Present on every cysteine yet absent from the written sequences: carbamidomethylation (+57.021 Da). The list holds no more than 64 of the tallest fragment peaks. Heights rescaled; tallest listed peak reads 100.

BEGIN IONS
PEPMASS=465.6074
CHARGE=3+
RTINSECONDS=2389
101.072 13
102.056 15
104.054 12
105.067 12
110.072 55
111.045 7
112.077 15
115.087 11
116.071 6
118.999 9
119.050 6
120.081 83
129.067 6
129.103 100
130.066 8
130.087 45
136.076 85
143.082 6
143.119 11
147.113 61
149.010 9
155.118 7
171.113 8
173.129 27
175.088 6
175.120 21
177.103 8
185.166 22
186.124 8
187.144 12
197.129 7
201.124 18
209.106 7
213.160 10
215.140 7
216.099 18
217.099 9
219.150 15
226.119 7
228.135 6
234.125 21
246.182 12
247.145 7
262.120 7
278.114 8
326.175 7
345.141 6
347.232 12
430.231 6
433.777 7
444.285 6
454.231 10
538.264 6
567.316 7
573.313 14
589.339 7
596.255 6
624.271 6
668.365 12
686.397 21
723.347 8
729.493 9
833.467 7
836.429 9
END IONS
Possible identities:
1. LSQEAHAVLVTVK, probability 99%
Molecular formula: C62H107N17O19
Calculated monoisotopic mass: 1393.7929 Da
Mass error: +5.3 ppm
Matched intensity: 40%
Cleavages seen: 7 of 12
From protein: SPFH domain / Band 7 family protein (KsCSTR_06150, Q1PZW6)
Location: 295-307
Taxon: Kuenenia stuttgartiensis
Order not shown by the fragments: L1-S2, Q3-A5, A7-V8, L9-V10
Explained peaks: 129.103 -> y(1)-18; 147.113 -> y(1); 110.072 -> imm(H); 130.087 -> y(1)-17; 173.129 -> a(2); 201.124 -> b(2); 102.056 -> imm(E); 101.072 -> imm(Q); 246.182 -> y(2); 347.232 -> y(3); 836.429 -> b(8); 729.493 -> y(7); 215.140 -> y(4)-17^2; 433.777 -> y(8)^2; 589.339 -> y(11)-17^2; 345.141 -> internal SQE

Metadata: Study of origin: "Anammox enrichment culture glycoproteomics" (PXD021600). Organisms in this study: Candidatus Kuenenia stuttgartensis and Candidatus Brocadia sapporoensis. Conditions of this sample: material: enrichment culture biomass. The digest was prepared with trypsin. Spectra were acquired by HCD fragmentation; the instrument was Q Exactive.